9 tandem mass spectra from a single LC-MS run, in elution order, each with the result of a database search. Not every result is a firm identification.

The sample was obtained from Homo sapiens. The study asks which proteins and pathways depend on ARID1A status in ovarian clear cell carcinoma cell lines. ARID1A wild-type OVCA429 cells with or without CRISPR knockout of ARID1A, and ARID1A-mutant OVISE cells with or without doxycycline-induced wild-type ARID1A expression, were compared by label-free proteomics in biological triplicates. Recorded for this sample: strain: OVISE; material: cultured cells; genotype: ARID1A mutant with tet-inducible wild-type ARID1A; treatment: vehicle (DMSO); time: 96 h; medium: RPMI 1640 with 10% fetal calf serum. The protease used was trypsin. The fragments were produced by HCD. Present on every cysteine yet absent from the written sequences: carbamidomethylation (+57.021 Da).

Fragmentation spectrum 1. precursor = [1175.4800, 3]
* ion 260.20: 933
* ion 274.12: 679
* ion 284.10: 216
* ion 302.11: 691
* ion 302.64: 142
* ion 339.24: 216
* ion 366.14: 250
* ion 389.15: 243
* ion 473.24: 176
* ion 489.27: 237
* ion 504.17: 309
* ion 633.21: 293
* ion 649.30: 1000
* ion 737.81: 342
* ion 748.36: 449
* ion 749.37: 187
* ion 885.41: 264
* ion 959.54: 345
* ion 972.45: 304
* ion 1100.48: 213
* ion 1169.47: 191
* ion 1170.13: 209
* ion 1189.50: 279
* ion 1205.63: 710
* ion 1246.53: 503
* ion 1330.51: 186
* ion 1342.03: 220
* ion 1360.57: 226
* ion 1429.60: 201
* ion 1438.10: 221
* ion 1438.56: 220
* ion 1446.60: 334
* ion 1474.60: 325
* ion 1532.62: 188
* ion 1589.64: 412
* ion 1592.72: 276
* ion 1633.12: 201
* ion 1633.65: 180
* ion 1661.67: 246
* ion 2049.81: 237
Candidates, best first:
#1 DWSDEPIKECGTNECLDNNGGCSHVCNDLK with an M+1 precursor - moderate
#2 DWSDEPIKECGTN(deam)ECLDNNGGCSHVCNDLK - very low
Taxon: Homo sapiens
Annotation (best match): 260.20 -> y2+, 274.12 -> a2+, 284.10 -> b2-H2O+, 302.11 -> b2+, 339.24 -> int(PIK), 389.15 -> b3+, 489.27 -> y4+, 504.17 -> b4+, 633.21 -> b5+, 649.30 -> y5+, 737.81 -> y13++, 748.36 -> y6+, 885.41 -> y7+, 972.45 -> y8+, 1100.48 -> b9+, 1169.47 -> precursor-NH3+++, 1189.50 -> y10+, 1246.53 -> y11+, 1360.57 -> y12+, 1438.10 -> b25++, 1474.60 -> y13+, 1532.62 -> b13+, 1589.64 -> y14+, 1661.67 -> b14+, 2049.81 -> b17+

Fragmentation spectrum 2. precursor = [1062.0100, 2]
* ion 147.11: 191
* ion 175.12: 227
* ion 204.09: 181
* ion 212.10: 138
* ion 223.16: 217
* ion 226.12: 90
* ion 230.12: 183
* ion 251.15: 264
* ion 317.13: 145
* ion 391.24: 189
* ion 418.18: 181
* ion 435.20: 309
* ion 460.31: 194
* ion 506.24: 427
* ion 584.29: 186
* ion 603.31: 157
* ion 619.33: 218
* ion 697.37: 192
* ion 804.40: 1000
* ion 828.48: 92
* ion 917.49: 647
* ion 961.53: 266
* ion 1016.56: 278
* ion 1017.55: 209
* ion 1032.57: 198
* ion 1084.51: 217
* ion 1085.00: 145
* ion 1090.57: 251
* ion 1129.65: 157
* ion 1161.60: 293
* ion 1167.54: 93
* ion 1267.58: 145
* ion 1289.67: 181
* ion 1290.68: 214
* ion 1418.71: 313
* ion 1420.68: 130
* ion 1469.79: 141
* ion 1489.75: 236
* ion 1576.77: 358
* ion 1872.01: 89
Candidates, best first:
#1 GMQTQSAECLVIGQIACQK with an M+1 precursor - high
Mods: only the fixed ones
Bonds covered: 14 of 18
Taxon: Homo sapiens
Annotation: 147.11 -> y1+, 212.10 -> int(QT-H2O), 230.12 -> int(QT), 317.13 -> b3+, 418.18 -> b4+, 435.20 -> y3+, 506.24 -> y4+, 619.33 -> y5+, 804.40 -> y7+, 917.49 -> y8+, 1016.56 -> y9+, 1129.65 -> y10+, 1289.67 -> y11+, 1290.68 -> y11+ isotope, 1418.71 -> y12+, 1489.75 -> y13+, 1576.77 -> y14+

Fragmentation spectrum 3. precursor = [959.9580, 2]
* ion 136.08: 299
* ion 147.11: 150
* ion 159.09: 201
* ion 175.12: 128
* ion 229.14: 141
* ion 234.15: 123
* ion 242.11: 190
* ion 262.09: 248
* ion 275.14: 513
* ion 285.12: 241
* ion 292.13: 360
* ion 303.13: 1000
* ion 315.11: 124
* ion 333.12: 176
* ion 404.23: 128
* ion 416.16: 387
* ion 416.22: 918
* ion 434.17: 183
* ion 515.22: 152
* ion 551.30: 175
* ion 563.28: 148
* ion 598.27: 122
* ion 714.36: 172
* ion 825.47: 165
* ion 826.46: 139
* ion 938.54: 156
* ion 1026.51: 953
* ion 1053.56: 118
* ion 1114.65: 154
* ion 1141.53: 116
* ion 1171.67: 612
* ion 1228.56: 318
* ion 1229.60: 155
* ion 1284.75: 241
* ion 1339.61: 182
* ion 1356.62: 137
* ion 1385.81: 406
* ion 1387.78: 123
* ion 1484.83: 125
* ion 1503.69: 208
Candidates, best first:
#1 (ac)-PYLFQSDPSGAYFAWK - very high
Mods: acetylation on the N-terminus
Bonds covered: 10 of 15
Taxon: Homo sapiens
Annotation: 136.08 -> immonium Y, 147.11 -> y1+, 159.09 -> immonium W, 242.11 -> int(PSG), 275.14 -> a2+, 285.12 -> b2-H2O+, 292.13 -> int(GAY), 303.13 -> b2+, 404.23 -> y3+, 416.22 -> b3+, 551.30 -> y4+, 563.28 -> b4+, 714.36 -> y5+, 1026.51 -> y9+, 1141.53 -> y10+, 1228.56 -> y11+, 1339.61 -> y12-NH3+, 1356.62 -> y12+, 1503.69 -> y13+

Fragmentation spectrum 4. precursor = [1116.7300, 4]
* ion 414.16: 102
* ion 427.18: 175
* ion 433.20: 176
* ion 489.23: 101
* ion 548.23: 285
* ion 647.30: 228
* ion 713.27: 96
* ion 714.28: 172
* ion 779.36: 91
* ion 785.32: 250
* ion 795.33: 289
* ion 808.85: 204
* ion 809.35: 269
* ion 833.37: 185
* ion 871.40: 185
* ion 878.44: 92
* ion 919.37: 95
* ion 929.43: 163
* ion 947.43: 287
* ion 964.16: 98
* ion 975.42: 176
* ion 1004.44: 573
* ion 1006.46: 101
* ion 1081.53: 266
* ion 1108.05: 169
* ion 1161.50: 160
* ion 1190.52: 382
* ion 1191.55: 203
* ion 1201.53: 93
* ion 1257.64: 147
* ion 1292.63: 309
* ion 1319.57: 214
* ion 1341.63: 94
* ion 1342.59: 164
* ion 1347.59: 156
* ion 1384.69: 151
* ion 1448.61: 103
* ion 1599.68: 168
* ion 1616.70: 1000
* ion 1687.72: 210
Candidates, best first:
#1 NQPYIDDEWSGLN(deam)GLSSADPNSDWNAPAEEWGNWVDEER - low
#2 NQPYIDDEWSGLNGLSSADPNSDWNAPAEEWGNWVDEER with an M+1 precursor - very low
#3 NQPYIDDEWSGLNGLSSADPN(deam)SDWNAPAEEWGNWVDEER - very low
#4 NQPYIDDEWSGLNGLSSADPNSDWN(deam)APAEEWGNWVDEER - very low
Taxon: Homo sapiens
Annotation (best match): 414.16 -> int(DPNS), 427.18 -> int(PAEE), 433.20 -> y3+, 489.23 -> int(PYID), 548.23 -> y4+, 647.30 -> y5+, 714.28 -> int(PNSDWN), 808.85 -> y13++, 809.35 -> y13++ isotope, 833.37 -> y6+, 947.43 -> y7+, 975.42 -> b8+, 1004.44 -> y8+, 1161.50 -> b9+, 1190.52 -> y9+, 1319.57 -> y10+, 1448.61 -> y11+, 1599.68 -> y13-NH3+, 1616.70 -> y13+, 1687.72 -> y14+

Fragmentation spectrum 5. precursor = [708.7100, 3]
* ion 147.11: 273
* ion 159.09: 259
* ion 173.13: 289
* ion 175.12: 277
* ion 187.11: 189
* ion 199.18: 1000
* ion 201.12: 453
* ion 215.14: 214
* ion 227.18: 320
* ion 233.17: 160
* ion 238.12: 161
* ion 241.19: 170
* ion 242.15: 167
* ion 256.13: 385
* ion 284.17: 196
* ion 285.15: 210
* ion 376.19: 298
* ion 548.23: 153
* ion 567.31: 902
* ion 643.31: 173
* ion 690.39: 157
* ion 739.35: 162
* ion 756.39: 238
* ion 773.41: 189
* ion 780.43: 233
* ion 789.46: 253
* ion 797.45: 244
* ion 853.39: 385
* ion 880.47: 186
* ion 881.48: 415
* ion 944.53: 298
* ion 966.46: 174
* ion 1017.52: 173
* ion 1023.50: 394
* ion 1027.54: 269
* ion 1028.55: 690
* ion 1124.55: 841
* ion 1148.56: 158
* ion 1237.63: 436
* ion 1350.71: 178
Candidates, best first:
#1 ILGN(deam)LDFLITGLNGDPWHK - low
#2 ILGNLDFLITGLNGDPWHK with an M+1 precursor - low
Taxon: Homo sapiens
Annotation (best match): 147.11 -> y1+, 159.09 -> immonium W, 199.18 -> a2+, 215.14 -> int(IT), 227.18 -> b2+, 284.17 -> y2+, 285.15 -> int(GLN), 376.19 -> int(LDF), 567.31 -> y4+, 739.35 -> y6+, 756.39 -> b7-H2O+, 853.39 -> y7+, 1023.50 -> y9+, 1124.55 -> y10+, 1237.63 -> y11+, 1350.71 -> y12+

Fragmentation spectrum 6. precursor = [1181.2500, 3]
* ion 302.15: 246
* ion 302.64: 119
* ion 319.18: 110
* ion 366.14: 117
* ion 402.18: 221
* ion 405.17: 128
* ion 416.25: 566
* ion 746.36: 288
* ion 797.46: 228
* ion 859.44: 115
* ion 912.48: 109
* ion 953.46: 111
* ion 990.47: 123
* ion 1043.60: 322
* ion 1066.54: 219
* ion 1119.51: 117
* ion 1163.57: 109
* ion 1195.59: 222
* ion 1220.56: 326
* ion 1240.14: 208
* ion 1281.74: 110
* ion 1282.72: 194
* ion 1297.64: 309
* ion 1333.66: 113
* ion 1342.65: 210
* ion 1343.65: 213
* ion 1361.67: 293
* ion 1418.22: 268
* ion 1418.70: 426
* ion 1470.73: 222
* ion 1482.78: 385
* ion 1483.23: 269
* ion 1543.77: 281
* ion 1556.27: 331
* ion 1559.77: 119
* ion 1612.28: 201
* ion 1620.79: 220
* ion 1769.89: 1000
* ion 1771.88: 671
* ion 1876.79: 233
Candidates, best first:
#1 MAVQFELEDLN(deam)LRPDPEPLLTEMIHEAAYR - moderate
#2 MAVQ(deam)FELEDLNLRPDPEPLLTEMIHEAAYR - very low
#3 MAVQFELEDLNLRPDPEPLLTEMIHEAAYR with an M+1 precursor - very low
Taxon: Homo sapiens
Annotation (best match): 302.15 -> b3+, 405.17 -> int(QFE), 746.36 -> y6+, 859.44 -> y7+, 990.47 -> y8+, 1119.51 -> y9+, 1220.56 -> y10+, 1240.14 -> y21++, 1297.64 -> y22++, 1333.66 -> y11+, 1418.70 -> y24++, 1483.23 -> y25++, 1543.77 -> y13+, 1612.28 -> y27-NH3++, 1620.79 -> y27++, 1769.89 -> y15+

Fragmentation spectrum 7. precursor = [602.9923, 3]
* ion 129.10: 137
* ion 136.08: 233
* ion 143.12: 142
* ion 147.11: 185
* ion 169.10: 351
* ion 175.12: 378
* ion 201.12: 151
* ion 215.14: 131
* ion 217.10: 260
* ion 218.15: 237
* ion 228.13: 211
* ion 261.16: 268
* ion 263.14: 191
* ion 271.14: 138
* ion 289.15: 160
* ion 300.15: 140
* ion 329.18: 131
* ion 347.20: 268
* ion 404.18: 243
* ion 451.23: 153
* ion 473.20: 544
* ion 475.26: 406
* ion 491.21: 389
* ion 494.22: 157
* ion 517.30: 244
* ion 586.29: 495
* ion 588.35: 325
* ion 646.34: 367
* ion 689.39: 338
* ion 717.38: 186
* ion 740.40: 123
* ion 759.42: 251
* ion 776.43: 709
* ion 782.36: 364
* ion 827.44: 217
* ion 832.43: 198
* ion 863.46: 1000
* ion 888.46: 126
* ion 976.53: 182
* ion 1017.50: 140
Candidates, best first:
#1 (ac)-VFDSLLNLSSTLQATR - very high
Mods: acetylation on the N-terminus
Bonds covered: 12 of 15
Taxon: Homo sapiens
Annotation: 175.12 -> y1+, 201.12 -> int(SL), 215.14 -> int(TL), 228.13 -> int(LN), 261.16 -> a2+, 271.14 -> b2-H2O+, 289.15 -> b2+, 347.20 -> y3+, 404.18 -> b3+, 473.20 -> b4-H2O+, 475.26 -> y4+, 491.21 -> b4+, 586.29 -> b5-H2O+, 588.35 -> y5+, 689.39 -> y6+, 717.38 -> b6+, 776.43 -> y7+, 863.46 -> y8+, 976.53 -> y9+

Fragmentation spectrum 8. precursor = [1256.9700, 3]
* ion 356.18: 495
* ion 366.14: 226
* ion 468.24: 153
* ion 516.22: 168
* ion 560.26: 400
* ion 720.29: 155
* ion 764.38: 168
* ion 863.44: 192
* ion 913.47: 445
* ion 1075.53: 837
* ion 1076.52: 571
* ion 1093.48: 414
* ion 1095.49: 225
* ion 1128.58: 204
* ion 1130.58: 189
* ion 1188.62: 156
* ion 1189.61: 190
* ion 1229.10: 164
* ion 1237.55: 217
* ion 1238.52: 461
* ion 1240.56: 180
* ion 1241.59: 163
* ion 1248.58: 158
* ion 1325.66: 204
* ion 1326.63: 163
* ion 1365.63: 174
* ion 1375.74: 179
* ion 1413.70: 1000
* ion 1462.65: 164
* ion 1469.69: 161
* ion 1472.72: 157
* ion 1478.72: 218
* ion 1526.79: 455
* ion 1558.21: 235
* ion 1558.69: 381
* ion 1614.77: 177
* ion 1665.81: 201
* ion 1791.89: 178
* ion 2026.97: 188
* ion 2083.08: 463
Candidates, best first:
#1 VLVQTLCEPASIGFNIGDVQ(deam)VMAHLPDVCVNLMK - moderate
#2 VLVQTLCEPASIGFN(deam)IGDVQVMAHLPDVCVNLMK - very low
Taxon: Homo sapiens
Annotation (best match): 764.38 -> y6+, 863.44 -> y7+, 1075.53 -> y9+, 1188.62 -> y10+, 1325.66 -> y11+, 1413.70 -> y26++, 1469.69 -> y27-NH3++, 1558.21 -> y28++, 1614.77 -> y29++, 2026.97 -> y18+

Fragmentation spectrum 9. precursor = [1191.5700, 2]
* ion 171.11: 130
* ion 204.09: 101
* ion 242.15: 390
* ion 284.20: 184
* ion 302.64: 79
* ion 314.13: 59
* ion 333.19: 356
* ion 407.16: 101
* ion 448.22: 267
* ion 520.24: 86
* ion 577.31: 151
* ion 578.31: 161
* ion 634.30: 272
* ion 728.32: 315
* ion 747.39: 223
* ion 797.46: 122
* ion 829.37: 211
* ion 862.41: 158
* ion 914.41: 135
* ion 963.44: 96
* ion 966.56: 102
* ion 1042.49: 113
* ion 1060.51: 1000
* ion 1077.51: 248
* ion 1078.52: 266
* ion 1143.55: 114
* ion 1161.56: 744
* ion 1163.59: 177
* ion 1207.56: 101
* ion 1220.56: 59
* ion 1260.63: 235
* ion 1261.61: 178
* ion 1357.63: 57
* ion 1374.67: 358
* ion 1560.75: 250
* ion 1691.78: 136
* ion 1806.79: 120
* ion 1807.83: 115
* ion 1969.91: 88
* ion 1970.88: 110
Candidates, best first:
#1 GILQYDMWNVTPTDLWDWK with an M+1 precursor - high
Mods: none
Bonds covered: 14 of 18
Taxon: Homo sapiens
Annotation: 171.11 -> b2+, 242.15 -> int(LQ), 284.20 -> b3+, 314.13 -> int(PTD), 333.19 -> y2+, 407.16 -> int(QYD), 448.22 -> y3+, 634.30 -> y4+, 728.32 -> int(PTDLWD), 747.39 -> y5+, 862.41 -> y6+, 1042.49 -> y8-H2O+, 1060.51 -> y8+, 1143.55 -> y9-H2O+, 1161.56 -> y9+, 1220.56 -> b10+, 1260.63 -> y10+, 1357.63 -> y11-NH3+, 1374.67 -> y11+, 1560.75 -> y12+, 1691.78 -> y13+, 1806.79 -> y14+